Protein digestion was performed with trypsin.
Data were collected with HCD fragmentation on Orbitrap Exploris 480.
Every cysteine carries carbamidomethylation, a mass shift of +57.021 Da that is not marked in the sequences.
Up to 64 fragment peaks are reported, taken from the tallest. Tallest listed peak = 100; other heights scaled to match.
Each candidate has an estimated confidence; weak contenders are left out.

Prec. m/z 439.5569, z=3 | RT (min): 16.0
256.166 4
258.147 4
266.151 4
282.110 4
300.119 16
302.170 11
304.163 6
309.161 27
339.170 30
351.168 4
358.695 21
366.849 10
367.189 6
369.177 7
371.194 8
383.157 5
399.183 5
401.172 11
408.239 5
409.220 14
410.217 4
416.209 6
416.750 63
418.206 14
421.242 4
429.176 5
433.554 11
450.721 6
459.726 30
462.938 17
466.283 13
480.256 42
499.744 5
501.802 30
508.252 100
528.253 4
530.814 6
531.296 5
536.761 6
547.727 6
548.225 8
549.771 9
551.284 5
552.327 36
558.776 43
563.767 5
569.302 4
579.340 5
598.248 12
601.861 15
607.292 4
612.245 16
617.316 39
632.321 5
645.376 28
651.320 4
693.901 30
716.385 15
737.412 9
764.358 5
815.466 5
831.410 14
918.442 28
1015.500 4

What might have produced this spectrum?
SLTPSDVHAYAR
Match probability: 99%

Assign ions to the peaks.
282.110 -> int PSD-18, 300.119 -> int PSD, 302.170 -> b(3), 309.161 -> y(5)(2+), 339.170 -> y(9)(3+), 358.695 -> y(6)(2+), 409.220 -> y(3), 416.209 -> y(7)(2+), 433.554 -> p-18(3+), 450.721 -> y(8)-18(2+), 459.726 -> y(8)(2+), 480.256 -> y(4), 508.252 -> y(9)(2+), 549.771 -> y(10)-18(2+), 558.776 -> y(10)(2+), 617.316 -> y(5), 716.385 -> y(6), 831.410 -> y(7), 918.442 -> y(8), 1015.500 -> y(9)